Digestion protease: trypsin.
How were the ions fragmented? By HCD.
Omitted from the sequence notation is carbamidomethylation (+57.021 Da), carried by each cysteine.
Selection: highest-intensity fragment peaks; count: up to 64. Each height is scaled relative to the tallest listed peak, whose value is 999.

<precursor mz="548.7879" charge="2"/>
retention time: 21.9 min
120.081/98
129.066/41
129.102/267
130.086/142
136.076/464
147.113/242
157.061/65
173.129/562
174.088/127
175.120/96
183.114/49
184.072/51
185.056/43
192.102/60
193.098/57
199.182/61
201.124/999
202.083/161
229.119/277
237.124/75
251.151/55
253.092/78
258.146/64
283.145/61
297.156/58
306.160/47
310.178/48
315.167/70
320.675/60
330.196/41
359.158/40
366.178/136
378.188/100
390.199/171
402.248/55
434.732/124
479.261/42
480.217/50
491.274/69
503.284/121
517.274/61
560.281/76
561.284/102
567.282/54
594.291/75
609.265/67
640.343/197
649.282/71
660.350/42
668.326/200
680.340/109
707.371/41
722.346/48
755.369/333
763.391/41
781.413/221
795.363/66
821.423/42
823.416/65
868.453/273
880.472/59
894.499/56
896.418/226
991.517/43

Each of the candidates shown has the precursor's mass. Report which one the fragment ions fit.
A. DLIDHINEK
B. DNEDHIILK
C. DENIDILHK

The peptide is DLIDHINEK (A).

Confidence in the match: 99%
Peak annotations:
y1-18 129.102
y1-17 130.086
y1 147.113
a2 201.124
b2 229.119
int(HI) 251.151
int(DH) 253.092
y2-18 258.146
y5^2+ 320.675
int(IDH) 366.178
y6^2+ 378.188
y3 390.199
y7^2+ 434.732
int(LIDH) 479.261
int(DHIN) 480.217
y8^2+ 491.274
y4 503.284
b5 594.291
y5 640.343
b6 707.371
y6 755.369
b7 821.423
y7 868.453